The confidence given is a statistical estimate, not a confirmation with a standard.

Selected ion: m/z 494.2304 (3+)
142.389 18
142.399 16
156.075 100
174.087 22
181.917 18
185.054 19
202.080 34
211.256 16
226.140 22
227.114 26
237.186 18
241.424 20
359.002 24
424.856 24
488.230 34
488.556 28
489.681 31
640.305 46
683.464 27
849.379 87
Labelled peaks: y1+ (156.08), a2+ (174.09), b2-NH3+ (185.05), b2+ (202.08), y2+ (227.11), prec-H2O+++ (488.23), prec-NH3+++ (488.56), y12++ (640.31), y8+ (849.38)
Best match: SNNTSKPSHSVDAH
Probability: 85%
Error: -0.6 ppm | Matched intensity: 63% | Bonds covered: 4 of 13 | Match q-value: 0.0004 | Protein match: Histone-binding protein RBBP4 (RBBP4, Q09028) | Neutral mass: 1479.669 Da | Cleavage: one end was not made by the enzyme

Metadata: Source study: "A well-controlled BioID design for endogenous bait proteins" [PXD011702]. This sample is of Homo sapiens origin. Conditions of this sample: strain: HCT116; material: cells; treatment: doxorubicin and biotin; dose: doxorubicin 1 µM; biotin 50 µM; time: 24 h; medium: McCoy's 5A with dialyzed FBS; extract: streptavidin enrichment of biotinylated proteins. The protein sample was treated with trypsin for digestion. Run on Q Exactive. Peaks come from MaxQuant's processed lists, in which most multiply charged fragments are given as 1+.